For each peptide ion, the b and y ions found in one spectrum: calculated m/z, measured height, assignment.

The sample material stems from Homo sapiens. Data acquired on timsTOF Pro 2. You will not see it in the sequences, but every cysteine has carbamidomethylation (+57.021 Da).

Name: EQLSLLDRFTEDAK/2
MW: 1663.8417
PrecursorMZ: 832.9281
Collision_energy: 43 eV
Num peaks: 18
258.108 100 b2
458.225 51 b4
462.219 35 y4
563.267 60 y5
571.309 44 b5
710.336 24 y6
866.437 36 y7
955.521 32 b8
981.464 38 y8
1094.548 43 y9
1102.589 26 b9
1203.637 13 b10
1207.632 11 y10
1294.664 26 y11
1332.679 37 b11
1407.748 28 y12
1447.706 25 b12
1518.743 41 b13

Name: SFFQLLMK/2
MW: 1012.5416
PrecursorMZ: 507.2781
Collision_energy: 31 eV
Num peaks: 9
278.153 26 y2
391.237 46 y3
504.321 61 y4
510.235 36 b4
623.319 38 b5
632.380 50 y5
736.403 17 b6
779.448 100 y6
926.517 35 y7

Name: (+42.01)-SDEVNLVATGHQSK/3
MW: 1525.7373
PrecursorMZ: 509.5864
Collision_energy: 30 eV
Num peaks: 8
499.262 54 y4
556.284 73 y5
583.278 39 b11++
700.315 32 b6
728.369 100 y7
799.383 22 b7
971.468 53 b9
1028.490 60 b10

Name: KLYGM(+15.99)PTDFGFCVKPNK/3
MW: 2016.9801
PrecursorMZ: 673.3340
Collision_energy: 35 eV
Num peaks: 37
261.156 39 y2
358.208 64 y3
373.205 64 y6++
405.250 47 b3
446.739 49 y7++
461.721 36 b8++
462.271 94 b4
475.250 76 y8++
486.303 78 y4
535.255 100 b9++
548.784 47 y9++
563.766 69 b10++
585.372 34 y5
606.298 37 y10++
609.307 73 b5
637.300 56 b11++
705.348 85 y12++
706.359 27 b6
745.403 81 y6
766.849 47 b13++
778.865 56 y13++
807.376 47 y14++
807.407 23 b7
830.897 42 b14++
879.423 70 b15++
888.908 46 y15++
892.471 44 y7
922.434 44 b8
936.445 63 b16++
945.450 36 y16++
949.492 54 y8
1069.502 34 b9
1096.561 63 y9
1126.524 20 b10
1211.588 32 y10
1273.592 24 b11
1409.688 7 y12

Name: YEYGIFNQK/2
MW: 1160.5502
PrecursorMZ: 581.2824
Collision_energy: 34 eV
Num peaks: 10
275.171 6 y2
293.113 37 b2
389.214 18 y3
513.198 15 b4
536.283 63 y4
626.282 10 b5
649.367 40 y5
706.388 100 y6
869.452 59 y7
998.494 19 y8